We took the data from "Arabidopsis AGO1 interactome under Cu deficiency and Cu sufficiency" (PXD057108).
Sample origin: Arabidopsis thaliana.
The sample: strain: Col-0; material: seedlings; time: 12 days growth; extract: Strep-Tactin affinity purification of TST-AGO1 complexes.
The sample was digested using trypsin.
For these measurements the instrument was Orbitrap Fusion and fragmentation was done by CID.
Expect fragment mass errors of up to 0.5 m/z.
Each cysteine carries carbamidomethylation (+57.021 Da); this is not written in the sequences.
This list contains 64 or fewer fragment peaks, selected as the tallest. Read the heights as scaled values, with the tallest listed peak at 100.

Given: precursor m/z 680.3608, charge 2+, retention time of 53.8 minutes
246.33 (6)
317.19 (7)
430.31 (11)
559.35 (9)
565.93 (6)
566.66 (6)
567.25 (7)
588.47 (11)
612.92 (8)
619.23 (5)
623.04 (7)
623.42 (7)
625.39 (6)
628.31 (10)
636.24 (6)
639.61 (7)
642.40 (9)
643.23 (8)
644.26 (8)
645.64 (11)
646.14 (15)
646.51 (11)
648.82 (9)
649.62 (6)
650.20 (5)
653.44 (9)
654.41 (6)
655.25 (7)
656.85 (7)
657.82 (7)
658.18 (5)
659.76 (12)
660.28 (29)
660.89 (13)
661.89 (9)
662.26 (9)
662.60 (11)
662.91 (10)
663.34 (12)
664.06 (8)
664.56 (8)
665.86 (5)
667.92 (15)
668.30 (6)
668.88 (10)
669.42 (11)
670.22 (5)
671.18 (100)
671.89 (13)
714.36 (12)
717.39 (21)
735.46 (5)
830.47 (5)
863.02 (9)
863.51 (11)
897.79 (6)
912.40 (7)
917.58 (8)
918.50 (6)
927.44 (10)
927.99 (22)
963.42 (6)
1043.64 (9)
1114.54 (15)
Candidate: SQTSSPENVLLGK
Confidence in the match: probable, 90%
Close rivals: none
Modifications: none; Monoisotopic mass: 1358.7042 Da; Bond coverage: 3 of 12; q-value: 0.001
Peak labels: 430.31: y4, 588.47: b6, 671.18: prec-H2O^2, 717.39: b7, 912.40: b9-H2O, 1043.64: y10 or b10